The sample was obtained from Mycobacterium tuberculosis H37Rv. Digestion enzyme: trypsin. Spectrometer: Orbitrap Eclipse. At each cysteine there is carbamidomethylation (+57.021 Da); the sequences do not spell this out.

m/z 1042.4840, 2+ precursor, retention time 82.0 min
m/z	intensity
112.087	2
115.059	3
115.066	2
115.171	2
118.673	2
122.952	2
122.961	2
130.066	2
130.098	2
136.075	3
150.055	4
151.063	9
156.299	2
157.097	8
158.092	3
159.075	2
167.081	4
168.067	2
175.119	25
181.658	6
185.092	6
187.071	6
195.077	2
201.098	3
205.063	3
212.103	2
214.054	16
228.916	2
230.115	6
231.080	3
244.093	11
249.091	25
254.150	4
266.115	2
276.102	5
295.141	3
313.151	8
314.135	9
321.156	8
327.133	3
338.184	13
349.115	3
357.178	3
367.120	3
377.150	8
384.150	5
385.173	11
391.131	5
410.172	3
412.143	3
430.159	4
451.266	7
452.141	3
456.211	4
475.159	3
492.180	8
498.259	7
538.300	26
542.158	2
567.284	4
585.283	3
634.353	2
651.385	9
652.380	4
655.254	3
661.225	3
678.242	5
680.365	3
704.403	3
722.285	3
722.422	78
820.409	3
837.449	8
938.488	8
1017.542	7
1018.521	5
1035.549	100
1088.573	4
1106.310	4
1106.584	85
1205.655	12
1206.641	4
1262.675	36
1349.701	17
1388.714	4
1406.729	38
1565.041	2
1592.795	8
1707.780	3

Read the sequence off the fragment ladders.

The precursor has m/z 1042.4840 and charge 2+, which gives a neutral mass of 2082.953 Da.

y ions: C-terminus first, starting mass water plus a proton (19.018):
y1 175.119: +156.101 = R
y2 338.184: +163.065 = Y
y3 451.266: +113.082 = L/I
y4 538.300: +87.034 = S
y5 651.385: +113.085 = L/I
y6 722.422: +71.037 = A
y7 837.449: +115.027 = D
y8 938.488: +101.039 = T
y9 1035.549: +97.061 = P
y10 1106.584: +71.035 = A
y11 1205.655: +99.071 = V
y12 1262.675: +57.020 = G
y13 1349.701: +87.026 = S
y14 1406.729: +57.028 = G
y? 1592.795: +186.066 = a mass that would fit W, or A + D, or E + G
Intact peptide (MH+) less the final y ion: 491.17 = a stretch of undetermined residues

In the b series, reading runs from the N-terminus and begins at a proton (1.007):
b2 249.091: +248.084 = a mass that would fit M(+15.99) + T
b3 377.150: +128.059 = Q
b4 492.180: +115.030 = D
b? 678.242: +186.062 = a mass that would fit W, or A + D, or E + G

Reading, N- to C-terminus: <248.084>QD<186.062>GSGVAPTDALSLYR (unresolved stretches are given as masses). Any L could be I.

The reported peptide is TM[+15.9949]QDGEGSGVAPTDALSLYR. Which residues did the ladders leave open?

TM[+15.9949] accounts for the 248.084 gap (calc. 248.083).
GE accounts for the 186.062 gap (calc. 186.064).
Peptide mass: 2082.953 Da (calculated).

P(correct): 99%
What each peak is:
y9 1035.549
y10 1106.584
y6 722.422
y14 1406.729
y12 1262.675
y4 538.300
y1 175.119
b2 249.091
y13 1349.701
y2 338.184
y11 1205.655
internal APTD 385.173
internal QD 244.093
y5 651.385
internal PTD 314.135
b4 492.180
b3 377.150
internal GV 157.097
y8 938.488
b3-CH4SO 313.151
y7 837.449
y16 1592.795
y2-NH3 321.156
internal PTDAL 498.259
y3 451.266
y9-H2O 1017.542
internal GE 187.071
b2-CH4SO 185.092
internal M[+15.9949]Q 276.102
y9-NH3 1018.521
internal M[+15.9949]QD 391.131
b6 678.242
internal QDGE 430.159
y10-H2O 1088.573
y14-H2O 1388.714
b2-H2O 231.080
immonium Y 136.075
y1-NH3 158.092
y5-NH3 634.353
internal GE-CO 159.075
immonium R-NH3 112.087